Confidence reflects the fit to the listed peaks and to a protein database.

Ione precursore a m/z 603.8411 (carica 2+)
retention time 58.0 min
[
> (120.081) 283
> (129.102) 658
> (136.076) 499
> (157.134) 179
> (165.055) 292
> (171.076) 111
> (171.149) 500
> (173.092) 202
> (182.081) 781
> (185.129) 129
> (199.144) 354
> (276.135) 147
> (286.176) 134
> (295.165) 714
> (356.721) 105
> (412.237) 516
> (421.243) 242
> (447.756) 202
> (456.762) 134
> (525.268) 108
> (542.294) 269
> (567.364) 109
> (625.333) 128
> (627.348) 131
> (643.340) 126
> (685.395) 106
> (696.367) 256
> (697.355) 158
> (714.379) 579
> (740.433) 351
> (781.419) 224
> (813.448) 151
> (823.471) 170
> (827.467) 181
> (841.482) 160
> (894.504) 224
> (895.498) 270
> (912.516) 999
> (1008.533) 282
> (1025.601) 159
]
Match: VVKNEGITALY (99%)
Modified residues: none | Monoisotopic mass: 1205.6656 Da | Error: +1.7 ppm | Share of listed intensity explained: 62% | Bond coverage: 6 of 10 | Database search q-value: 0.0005 | Protein match: Mitochondrial ornithine transporter 1 (SLC25A15, Q9Y619) | Residues: 256-266 | Species: Homo sapiens
Assigned peaks:
136.076  Y immonium
157.134  internal-AL-CO
171.149  a2
173.092  internal-TA
182.081  y1
185.129  internal-AL
199.144  b2
286.176  internal-ITA
295.165  y2
412.237  b8-H2O^2+
421.243  b8^2+
447.756  b9-H2O^2+
456.762  b9^2+
627.348  b6
740.433  b7
823.471  b8-H2O
841.482  b8
894.504  b9-H2O
912.516  b9
1008.533  y9
1025.601  b10

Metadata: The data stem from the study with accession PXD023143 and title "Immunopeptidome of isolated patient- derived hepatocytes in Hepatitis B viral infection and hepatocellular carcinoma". The sample comes from Homo sapiens. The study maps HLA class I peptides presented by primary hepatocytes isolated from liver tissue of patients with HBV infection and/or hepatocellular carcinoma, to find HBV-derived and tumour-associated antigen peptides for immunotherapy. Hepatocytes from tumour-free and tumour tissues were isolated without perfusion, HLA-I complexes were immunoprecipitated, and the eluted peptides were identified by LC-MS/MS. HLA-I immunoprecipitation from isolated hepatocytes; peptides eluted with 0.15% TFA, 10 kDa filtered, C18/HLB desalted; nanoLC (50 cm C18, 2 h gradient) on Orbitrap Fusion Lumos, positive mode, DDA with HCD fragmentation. Measurement was carried out with no protease digestion. Which instrument and fragmentation? Orbitrap Fusion Lumos and HCD.